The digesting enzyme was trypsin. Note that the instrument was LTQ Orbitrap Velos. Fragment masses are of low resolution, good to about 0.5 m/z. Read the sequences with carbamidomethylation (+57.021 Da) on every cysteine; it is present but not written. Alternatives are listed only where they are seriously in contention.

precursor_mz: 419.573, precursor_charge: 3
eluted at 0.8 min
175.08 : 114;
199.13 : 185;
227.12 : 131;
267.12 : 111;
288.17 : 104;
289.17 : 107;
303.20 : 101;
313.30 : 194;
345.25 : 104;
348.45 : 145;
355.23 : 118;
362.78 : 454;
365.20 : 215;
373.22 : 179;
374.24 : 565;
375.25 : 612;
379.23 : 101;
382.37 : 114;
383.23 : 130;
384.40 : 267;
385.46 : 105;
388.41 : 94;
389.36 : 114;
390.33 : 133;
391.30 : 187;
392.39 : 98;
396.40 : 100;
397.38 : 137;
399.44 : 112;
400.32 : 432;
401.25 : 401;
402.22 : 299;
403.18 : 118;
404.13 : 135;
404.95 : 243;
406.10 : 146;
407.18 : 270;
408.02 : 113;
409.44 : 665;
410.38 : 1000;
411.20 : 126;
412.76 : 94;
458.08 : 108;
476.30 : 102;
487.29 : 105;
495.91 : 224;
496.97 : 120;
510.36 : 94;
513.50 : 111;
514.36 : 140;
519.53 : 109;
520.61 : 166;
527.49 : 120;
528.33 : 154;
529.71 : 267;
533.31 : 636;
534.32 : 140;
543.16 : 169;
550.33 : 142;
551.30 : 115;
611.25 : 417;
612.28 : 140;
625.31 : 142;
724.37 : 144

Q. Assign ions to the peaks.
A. 476.30 [y4]; 533.31 [y5 +G]; 365.20 [y7++ +PV]; 529.71 [y10++ +VET]; 199.13 [b2 +VV]; 528.33 [b5 +VET]; 625.31 [b6 +P]; 313.30 [b6++]; 724.37 [b7 +V]; 362.78 [b7++]; 391.30 [b8++ +G]; 534.32 [y5 iso1]

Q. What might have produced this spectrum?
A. VVVETPVGLSEK (confidence 99%)